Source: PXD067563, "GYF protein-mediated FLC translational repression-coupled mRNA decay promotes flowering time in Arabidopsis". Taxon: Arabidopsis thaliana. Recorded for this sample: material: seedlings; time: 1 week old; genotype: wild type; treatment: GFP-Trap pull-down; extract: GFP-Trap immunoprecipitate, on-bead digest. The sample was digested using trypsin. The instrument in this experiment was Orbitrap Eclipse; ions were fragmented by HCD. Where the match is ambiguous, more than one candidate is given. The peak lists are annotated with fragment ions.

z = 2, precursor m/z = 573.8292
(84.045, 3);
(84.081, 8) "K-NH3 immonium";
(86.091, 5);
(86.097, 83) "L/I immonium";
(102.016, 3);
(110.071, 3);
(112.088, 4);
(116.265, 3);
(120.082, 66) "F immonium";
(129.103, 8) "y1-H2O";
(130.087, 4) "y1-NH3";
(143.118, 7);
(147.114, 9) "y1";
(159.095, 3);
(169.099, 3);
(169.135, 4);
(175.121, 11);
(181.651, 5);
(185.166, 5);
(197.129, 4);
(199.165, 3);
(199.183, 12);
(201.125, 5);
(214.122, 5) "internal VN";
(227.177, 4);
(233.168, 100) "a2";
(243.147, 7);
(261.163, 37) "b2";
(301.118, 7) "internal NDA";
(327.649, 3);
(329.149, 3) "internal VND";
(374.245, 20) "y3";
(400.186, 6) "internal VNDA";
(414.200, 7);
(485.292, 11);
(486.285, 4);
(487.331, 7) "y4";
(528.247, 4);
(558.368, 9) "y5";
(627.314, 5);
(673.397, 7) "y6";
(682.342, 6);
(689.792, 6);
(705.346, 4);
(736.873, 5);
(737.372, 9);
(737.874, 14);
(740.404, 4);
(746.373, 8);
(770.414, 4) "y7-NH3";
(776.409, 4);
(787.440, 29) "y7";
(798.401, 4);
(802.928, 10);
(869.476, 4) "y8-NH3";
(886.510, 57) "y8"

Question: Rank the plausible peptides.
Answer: {"FIVNDAINIK": "99%"}

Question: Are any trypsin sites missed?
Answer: No.